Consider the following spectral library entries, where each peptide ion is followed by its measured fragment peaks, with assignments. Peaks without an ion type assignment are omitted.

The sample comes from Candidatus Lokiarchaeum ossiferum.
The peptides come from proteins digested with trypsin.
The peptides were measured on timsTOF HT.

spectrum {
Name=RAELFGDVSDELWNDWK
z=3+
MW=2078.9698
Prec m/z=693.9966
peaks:
366.161=7 (y5-NH3(2+))
444.736=10 (b8(2+))
448.222=8 (y3)
470.272=24 (b4)
488.249=23 (b9(2+))
536.758=15 (b10-H2O(2+))
562.261=41 (y4)
617.338=38 (b5)
657.820=9 (b12-H2O(2+))
674.350=9 (b6)
748.340=100 (y5)
789.393=84 (b7)
861.429=29 (y6)
888.455=60 (b8)
990.456=11 (y7)
1090.530=12 (b10)
1105.501=17 (y8)
1192.535=17 (y9)
1219.553=15 (b11)
1332.630=11 (b12)
}
ID confidence: 99%

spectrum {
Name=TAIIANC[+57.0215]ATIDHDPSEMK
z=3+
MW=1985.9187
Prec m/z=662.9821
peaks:
278.150=4 (y2)
286.174=20 (b3)
346.118=4 (int(ANC[+57.0215]))
399.257=4 (b4)
412.257=2 (int(IIAN))
536.242=3 (y9(2+))
584.337=2 (b6)
586.771=4 (y10(2+))
591.279=44 (y5)
605.621=18 (y16(3+))
613.276=3 (y11-H2O(2+))
622.284=5 (y11(2+))
702.293=2 (y12(2+))
706.312=2 (y6)
744.365=2 (b7)
759.323=32 (y13(2+))
785.836=4 (y14-H2O(2+))
794.842=100 (y14(2+))
842.376=3 (y15-H2O(2+))
843.365=4 (y7)
844.375=4 (y7 M+1)
851.386=89 (y15(2+))
907.925=45 (y16(2+))
943.442=4 (y17(2+))
943.950=6 (y17(2+) M+1)
958.402=3 (y8)
1071.478=3 (y9)
1172.537=3 (y10)
1243.564=4 (y11)
}
ID confidence: 99%

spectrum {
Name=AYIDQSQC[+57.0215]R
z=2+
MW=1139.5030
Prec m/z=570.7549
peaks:
207.111=2 (a2)
235.104=4 (b2)
277.154=2 (int(YI))
397.168=3 (y6(2+))
444.705=4 (y7-H2O(2+))
453.709=6 (y7(2+))
463.207=10 (y3)
526.235=2 (y8-H2O(2+))
532.233=2 (y4-H2O)
533.218=2 (y4-NH3)
535.242=8 (y8(2+))
550.241=42 (y4)
660.297=2 (b6-H2O)
661.277=9 (b6-NH3)
678.297=44 (y5)
678.316=4 (b6)
775.314=7 (y6-H2O)
776.299=8 (y6-NH3)
793.325=100 (y6)
906.413=57 (y7)
}
ID confidence: 99%